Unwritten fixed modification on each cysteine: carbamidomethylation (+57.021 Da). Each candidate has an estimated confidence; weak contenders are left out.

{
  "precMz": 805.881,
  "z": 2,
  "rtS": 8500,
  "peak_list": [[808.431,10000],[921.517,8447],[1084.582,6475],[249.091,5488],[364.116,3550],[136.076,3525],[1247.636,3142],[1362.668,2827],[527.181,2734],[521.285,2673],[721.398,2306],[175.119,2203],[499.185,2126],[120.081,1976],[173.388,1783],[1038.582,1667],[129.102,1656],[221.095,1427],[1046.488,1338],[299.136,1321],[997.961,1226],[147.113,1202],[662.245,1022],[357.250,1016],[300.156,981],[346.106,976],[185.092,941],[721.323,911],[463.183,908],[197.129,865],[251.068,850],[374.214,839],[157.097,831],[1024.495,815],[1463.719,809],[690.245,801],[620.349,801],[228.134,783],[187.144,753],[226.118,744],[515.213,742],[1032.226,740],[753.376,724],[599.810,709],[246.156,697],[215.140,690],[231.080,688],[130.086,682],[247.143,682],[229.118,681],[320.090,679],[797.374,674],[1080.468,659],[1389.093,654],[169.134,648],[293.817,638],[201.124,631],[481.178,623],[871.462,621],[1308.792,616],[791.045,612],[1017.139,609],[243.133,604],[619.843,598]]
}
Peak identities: 175.119 is y1; 246.156 is y2; 374.214 is y3; 521.285 is y4; 620.349 is y5; 721.398 is y6; 808.431 is y7; 921.517 is y8; 1084.582 is y9; 1247.636 is y10; 1362.668 is y11; 1463.719 is y12; 249.091 is b2; 364.116 is b3; 527.181 is b4; 690.245 is b5; 185.092 is b2-CH4SO; 231.080 is b2-H2O; 346.106 is b3-H2O; 463.183 is b4-CH4SO; 221.095 is a2; 499.185 is a4; 662.245 is a5; 797.374 is parent-NH3++; 201.124 is int IS; 247.143 is int VF; 120.081 is Imm-F; 136.076 is Imm-Y
Potential peptides:
1. M(+15.99)TDYYISTVFQAR | about even
2. M(+15.99)TDYYLSTVFQAR | about even

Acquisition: Label-free metaproteomics of stool microbes from healthy volunteers and ulcerative colitis patients, run in parallel with 16S rRNA sequencing, to find proteins differing between the groups. A subset of samples was also enriched with a biotinylated fluorophosphonate probe to profile active serine hydrolases. Experimental condition: organism: human gut microbiota; material: fecal microbes (stool). Peptides were generated by digestion with trypsin. MS2 spectra: HCD, acquired on Orbitrap Fusion.